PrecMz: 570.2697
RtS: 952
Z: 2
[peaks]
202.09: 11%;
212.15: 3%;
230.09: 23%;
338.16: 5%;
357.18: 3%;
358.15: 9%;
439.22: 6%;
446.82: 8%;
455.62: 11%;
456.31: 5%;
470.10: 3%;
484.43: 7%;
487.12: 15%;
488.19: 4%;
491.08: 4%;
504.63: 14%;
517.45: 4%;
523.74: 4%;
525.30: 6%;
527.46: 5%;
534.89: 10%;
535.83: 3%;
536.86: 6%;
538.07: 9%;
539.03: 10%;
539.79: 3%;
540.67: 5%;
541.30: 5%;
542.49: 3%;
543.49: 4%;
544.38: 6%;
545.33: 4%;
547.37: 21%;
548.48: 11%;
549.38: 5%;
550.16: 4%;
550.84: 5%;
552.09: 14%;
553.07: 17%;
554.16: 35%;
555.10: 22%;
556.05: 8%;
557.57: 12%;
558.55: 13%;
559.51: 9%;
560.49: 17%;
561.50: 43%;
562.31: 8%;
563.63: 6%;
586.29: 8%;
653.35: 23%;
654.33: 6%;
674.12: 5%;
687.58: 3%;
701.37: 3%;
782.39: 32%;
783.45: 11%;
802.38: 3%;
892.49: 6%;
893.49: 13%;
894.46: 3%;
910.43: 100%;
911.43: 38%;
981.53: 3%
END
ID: [Carbamidomethyl]-TAQEVDTYR
Confidence: good, 85%
Not ruled out: another sequence or form, speculative, 15%
Molecular formula: C47H74N14O19
Error: -0.5 ppm
Explained intensity: 57%
Protein match: Probable ATP-dependent RNA helicase DDX5 (Ddx5, A0A8I6G4Y3)
Species: Rattus norvegicus
Observed mass: 1138.525 Da
Residues the ladder does not order: Y8-R9
Peak annotations:
y7 910.43
p-H2O++ 561.50
y7 M+1 911.43
y4 554.16
y6 782.39
b2 230.09
y5 653.35
b4 487.12
y6 M+1 783.45
a2 202.09
y7++ 455.62
b3 358.15
y7-H2O++ 446.82
b5 586.29
y7-H2O 892.49
y3 439.22
y5 M+1 654.33
y2 338.16
b4 M+1 488.19
b2-H2O 212.15
y8 981.53
b4-NH3 470.10
b6 701.37
b7 802.38

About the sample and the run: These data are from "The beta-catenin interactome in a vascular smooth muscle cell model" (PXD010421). Taxonomy: Rattus norvegicus. Conditions of this sample: strain: A10 (ATCC CRL-1476); material: aortic vascular smooth muscle cells; medium: high glucose DMEM with 10% fetal bovine serum; treatment: rabbit serum control pull-down; extract: immunoprecipitate eluate. Protein cleavage by trypsin. Instrument: LTQ Orbitrap Elite; fragmentation: CID. Fragment masses are of low resolution, good to about 0.5 m/z.